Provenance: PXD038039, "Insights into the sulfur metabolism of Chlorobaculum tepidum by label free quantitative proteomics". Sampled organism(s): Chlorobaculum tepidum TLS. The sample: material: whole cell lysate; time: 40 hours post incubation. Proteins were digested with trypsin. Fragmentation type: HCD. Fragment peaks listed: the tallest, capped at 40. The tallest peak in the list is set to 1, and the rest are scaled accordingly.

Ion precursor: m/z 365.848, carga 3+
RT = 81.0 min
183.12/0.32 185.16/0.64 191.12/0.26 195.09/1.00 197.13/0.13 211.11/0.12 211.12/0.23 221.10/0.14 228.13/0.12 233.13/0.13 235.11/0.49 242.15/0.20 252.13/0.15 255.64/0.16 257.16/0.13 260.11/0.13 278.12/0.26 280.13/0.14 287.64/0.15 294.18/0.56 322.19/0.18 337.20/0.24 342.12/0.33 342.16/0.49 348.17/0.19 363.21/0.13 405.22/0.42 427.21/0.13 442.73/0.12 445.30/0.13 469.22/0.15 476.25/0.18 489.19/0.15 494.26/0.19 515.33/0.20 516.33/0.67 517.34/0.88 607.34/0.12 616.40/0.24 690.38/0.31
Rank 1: FGHM[+15.9949]IEAFK, 99%
Monoisotopic mass: 1094.5219 Da; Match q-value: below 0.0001; Protein: Aspartate--tRNA(Asp/Asn) ligase (aspS, Q8KCT7); Protein's organism: Chlorobaculum tepidum; Residues whose order the peaks leave open: F1-H3, E6-A7, F8-K9
Ions assigned: 294.18 (y2), 342.16 (b3), 476.25 (y4-H2O), 489.19 (b4), 494.26 (y4), 607.34 (y5), 690.38 (y6-CH4SO)